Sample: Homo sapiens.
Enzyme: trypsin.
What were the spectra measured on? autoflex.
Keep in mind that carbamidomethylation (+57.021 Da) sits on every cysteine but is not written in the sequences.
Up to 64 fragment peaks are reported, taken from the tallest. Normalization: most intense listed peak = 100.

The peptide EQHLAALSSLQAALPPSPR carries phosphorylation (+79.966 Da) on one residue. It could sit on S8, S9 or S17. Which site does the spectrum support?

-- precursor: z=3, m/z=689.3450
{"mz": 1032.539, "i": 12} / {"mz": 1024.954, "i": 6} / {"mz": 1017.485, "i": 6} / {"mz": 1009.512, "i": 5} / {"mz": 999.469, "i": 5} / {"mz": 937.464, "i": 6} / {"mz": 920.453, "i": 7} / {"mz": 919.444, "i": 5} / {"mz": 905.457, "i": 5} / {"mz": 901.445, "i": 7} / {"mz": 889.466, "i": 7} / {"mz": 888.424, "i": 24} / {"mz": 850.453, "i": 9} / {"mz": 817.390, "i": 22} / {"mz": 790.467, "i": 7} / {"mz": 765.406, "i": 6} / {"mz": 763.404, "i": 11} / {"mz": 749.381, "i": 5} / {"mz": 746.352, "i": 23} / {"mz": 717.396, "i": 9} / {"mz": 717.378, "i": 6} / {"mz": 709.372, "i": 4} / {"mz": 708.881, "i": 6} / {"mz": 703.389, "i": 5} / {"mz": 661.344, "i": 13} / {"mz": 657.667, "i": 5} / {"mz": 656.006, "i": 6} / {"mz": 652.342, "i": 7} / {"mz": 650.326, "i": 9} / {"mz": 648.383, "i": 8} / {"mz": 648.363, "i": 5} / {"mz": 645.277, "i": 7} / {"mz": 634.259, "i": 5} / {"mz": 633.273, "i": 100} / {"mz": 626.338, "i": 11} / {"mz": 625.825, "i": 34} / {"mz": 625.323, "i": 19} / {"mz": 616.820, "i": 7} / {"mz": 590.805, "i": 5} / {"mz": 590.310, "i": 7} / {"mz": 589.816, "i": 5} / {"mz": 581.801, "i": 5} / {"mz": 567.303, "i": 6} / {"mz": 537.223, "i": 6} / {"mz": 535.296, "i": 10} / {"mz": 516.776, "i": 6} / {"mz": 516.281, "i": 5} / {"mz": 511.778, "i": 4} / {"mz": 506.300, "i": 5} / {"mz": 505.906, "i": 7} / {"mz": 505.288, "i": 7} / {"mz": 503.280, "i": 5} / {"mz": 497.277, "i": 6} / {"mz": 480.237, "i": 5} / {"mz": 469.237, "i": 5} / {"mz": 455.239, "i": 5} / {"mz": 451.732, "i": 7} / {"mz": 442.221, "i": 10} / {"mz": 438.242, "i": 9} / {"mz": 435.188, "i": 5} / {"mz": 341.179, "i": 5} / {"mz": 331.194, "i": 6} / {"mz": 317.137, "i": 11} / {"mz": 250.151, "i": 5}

S17 fits y5 at 633.273, y6 at 746.352 and y8 at 888.424; the alternative, S9, fails to. Checked against y5 at 633.273, y6 at 746.352 and y8 at 888.424: S17 fits, no fit for S8. Site assignment: S17 (EQHLAALSSLQAALPPS[Phospho]PR).

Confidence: 99%
Peak identities: y5²⁺ (317.137), y4-H3PO4 (438.242), b9²⁺ (469.237), b10-H2O²⁺ (516.776), y5-H3PO4 (535.296), b11²⁺ (589.816), b12-NH3²⁺ (616.820), b12²⁺ (625.323), y5 (633.273), y6-H3PO4 (648.383), b6 (650.326), b13-NH3²⁺ (652.342), b14-NH3²⁺ (708.881), b14²⁺ (717.396), y6 (746.352), b7 (763.404), y8-H3PO4 (790.467), y7 (817.390), b8 (850.453), y8 (888.424), b9-H2O (919.444), b9-NH3 (920.453), b9 (937.464), y9-NH3 (999.469), b10-H2O (1032.539)